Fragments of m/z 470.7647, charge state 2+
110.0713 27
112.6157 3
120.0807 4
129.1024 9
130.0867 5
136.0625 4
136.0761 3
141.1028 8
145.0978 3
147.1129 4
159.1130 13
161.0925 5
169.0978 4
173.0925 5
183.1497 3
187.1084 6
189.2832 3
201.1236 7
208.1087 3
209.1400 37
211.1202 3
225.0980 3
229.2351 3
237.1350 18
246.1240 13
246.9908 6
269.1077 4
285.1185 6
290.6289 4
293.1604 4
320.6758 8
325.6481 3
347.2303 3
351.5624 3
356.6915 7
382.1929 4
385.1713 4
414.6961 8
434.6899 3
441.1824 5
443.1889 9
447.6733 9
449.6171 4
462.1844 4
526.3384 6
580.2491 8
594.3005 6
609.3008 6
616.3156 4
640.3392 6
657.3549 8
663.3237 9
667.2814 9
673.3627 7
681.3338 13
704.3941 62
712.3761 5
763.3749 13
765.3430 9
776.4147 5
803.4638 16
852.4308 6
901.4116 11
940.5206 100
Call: HVGSVNSIK
Reliability: 99%
PTMs: none; Molecular formula: C40H69N13O13; Backbone bonds with an ion: 5 of 8; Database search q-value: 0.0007; Protein's organism: Homo sapiens; Residues whose order the peaks leave open: G3-N6
Peak identities: 110.0713 [Imm-H], 129.1024 [y1-H2O], 130.0867 [y1-NH3], 147.1129 [y1], 209.1400 [a2], 237.1350 [b2], 347.2303 [y3], 594.3005 [b6], 663.3237 [b7-H2O], 681.3338 [b7], 704.3941 [y7], 803.4638 [y8], 940.5206 [p]

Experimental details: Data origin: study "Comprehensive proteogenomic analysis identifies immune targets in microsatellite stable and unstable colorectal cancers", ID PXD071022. The sample derives from Homo sapiens. Sample details: material: primary tumor tissue (colon); clinical group: colorectal adenocarcinoma; extract: HLA class I peptides (W6/32 immunoprecipitation). Digestion: none; peptides measured without protease treatment. Source instrument: Orbitrap Ascend.